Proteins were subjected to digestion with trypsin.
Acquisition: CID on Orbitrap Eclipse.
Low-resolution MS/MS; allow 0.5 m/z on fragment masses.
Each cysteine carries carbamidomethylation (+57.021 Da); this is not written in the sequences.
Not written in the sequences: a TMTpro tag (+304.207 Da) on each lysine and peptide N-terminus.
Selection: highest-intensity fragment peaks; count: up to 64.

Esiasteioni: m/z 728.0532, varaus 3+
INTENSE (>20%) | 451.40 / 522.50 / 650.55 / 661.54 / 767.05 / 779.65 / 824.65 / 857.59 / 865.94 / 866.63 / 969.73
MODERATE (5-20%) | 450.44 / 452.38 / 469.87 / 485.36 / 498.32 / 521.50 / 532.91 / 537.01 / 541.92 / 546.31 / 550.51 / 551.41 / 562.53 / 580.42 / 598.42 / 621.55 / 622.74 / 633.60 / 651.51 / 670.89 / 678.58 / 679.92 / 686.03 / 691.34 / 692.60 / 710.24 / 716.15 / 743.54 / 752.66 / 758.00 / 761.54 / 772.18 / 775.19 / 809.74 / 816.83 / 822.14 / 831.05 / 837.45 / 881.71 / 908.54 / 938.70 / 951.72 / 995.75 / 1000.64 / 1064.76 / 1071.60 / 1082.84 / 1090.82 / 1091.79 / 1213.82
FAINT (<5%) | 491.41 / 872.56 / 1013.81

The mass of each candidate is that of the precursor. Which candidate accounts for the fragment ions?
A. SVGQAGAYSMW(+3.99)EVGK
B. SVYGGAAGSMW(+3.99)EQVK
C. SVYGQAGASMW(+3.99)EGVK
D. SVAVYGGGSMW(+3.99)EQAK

D
Looking at matched b and y ions, we get 2 for A, 4 for B, 3 for C and 19 for D.

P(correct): 0.90
Fragment assignments: 451.40 is y1 | 452.38 is y1 iso1 | 469.87 is b7^2 | 491.41 is b2 | 498.32 is b8^2 | 522.50 is y2 | 532.91 is b9-H2O^2 | 541.92 is b9^2 | 562.53 is b3 | 650.55 is y3 | 661.54 is b4 | 679.92 is y10^2 | 752.66 is y11-H2O^2 | 758.00 is b12-H2O^2 | 761.54 is y11^2 | 767.05 is b12^2 | 779.65 is y4 | 822.14 is b13-H2O^2 | 824.65 is b5 | 831.05 is b13^2 | 857.59 is b14-H2O^2 | 866.63 is b14^2 | 881.71 is b6 | 938.70 is b7 | 951.72 is y5-H2O | 969.73 is y5 | 995.75 is b8 | 1064.76 is b9-H2O | 1082.84 is b9 | 1213.82 is b10